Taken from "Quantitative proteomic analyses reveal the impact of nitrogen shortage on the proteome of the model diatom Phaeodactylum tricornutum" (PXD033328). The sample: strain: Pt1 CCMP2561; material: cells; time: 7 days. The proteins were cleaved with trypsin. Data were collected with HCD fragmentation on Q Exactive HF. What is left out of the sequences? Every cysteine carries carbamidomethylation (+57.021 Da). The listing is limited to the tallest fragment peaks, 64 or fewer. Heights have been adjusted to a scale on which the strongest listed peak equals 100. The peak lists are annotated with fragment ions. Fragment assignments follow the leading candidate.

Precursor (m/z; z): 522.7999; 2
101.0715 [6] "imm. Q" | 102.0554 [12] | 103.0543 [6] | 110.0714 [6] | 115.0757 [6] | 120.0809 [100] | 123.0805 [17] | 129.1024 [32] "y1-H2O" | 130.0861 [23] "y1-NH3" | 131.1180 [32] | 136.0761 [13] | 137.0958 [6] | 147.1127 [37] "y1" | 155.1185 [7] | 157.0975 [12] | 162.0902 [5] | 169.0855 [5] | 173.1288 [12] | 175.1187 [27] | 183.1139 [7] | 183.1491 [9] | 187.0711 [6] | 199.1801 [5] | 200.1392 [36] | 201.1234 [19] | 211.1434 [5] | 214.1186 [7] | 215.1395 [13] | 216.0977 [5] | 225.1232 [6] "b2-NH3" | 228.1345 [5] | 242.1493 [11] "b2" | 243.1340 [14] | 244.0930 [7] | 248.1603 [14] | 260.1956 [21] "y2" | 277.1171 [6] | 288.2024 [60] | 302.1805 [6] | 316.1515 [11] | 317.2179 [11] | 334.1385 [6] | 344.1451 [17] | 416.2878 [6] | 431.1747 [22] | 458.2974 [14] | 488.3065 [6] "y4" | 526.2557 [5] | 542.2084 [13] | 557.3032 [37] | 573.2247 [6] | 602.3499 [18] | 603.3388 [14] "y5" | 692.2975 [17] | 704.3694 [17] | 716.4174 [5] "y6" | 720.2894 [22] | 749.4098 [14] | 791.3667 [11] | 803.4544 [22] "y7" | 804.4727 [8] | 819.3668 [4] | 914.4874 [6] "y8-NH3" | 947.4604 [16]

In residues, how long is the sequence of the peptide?
Peptide length = 9 residues.

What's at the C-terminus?
Lysine, i.e. K.

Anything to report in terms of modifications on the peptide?
Nope.

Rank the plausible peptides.
#1 IQSLDDLLK [confident]
Probable co-eluting peptide: ERDDGFVFGEVGLK (3+, m/z 523.26): y3 (317.2179), y4 (416.2878), b5 (573.2247), y6 (602.3499), b6 (720.2894), b7 (819.3668)